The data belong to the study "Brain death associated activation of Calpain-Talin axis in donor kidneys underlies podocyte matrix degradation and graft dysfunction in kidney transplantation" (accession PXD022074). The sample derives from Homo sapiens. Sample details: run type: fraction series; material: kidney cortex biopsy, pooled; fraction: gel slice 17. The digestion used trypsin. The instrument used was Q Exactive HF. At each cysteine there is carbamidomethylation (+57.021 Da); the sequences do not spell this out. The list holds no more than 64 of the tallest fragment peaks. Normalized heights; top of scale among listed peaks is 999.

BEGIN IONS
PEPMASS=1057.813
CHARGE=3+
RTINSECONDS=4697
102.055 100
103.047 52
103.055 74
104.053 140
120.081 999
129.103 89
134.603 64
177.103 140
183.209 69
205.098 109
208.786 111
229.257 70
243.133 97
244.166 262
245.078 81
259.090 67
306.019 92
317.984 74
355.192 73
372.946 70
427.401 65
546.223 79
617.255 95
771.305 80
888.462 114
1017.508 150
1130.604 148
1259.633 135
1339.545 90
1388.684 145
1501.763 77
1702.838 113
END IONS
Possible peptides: {"VGFGDDFDEDELMAELEELEQEELNKK": 0.90}
Molecular formula: C136H207N31O54S; Calculated mass: 3170.4125 Da; Explained intensity: 57%; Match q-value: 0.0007; From protein: Charged multivesicular body protein 4c (CHMP4C, Q96CF2); Residues: 153-179; Stretches of unproven order: V1-L12, M13-E15, Q21-K27
Peak labels: 102.055 imm(E); 104.053 imm(M); 120.081 imm(F); 129.103 a2; 243.133 internal-EL; 259.090 internal-EE; 888.462 y7; 1017.508 y8; 1130.604 y9; 1259.633 y10; 1339.545 b12; 1388.684 y11; 1501.763 y12